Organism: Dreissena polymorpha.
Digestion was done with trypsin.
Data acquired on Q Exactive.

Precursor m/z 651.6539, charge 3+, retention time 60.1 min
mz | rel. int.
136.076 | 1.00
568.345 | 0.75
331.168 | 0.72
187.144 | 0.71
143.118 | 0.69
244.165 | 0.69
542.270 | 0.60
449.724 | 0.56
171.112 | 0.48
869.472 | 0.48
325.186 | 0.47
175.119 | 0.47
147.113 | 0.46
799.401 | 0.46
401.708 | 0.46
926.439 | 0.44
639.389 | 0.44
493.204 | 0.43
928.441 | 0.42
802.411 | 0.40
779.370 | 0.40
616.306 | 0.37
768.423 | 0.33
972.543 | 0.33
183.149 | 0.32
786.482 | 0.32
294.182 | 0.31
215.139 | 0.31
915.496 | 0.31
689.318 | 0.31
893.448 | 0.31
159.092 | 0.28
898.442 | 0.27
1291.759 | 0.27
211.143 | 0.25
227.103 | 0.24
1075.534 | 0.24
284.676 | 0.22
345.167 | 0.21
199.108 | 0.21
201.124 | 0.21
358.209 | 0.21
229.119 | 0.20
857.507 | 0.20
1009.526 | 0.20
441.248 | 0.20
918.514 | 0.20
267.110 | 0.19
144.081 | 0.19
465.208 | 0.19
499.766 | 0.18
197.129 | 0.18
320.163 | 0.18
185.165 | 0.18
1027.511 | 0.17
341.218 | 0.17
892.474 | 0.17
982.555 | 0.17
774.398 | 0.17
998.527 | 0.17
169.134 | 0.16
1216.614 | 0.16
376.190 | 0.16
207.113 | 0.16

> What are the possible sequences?
KRTDDYFVEGEATFFK
Chance of being right: 99%

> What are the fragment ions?
m/z 136.076: immonium Y
m/z 147.113: y1
m/z 294.182: y2
m/z 441.248: y3
m/z 616.306: b5
m/z 779.370: b6
m/z 799.401: y7
m/z 898.442: a7
m/z 926.439: b7
m/z 928.441: y8
m/z 1027.511: y9
Apparently also in the isolation window: VAPEEHPVLLTEAPLNPK (3+), giving b2 171.112, y2 244.165, y3 358.209, y5 568.345, y6 639.389, y7 768.423, y8 869.472, y9 982.555, y12 1291.759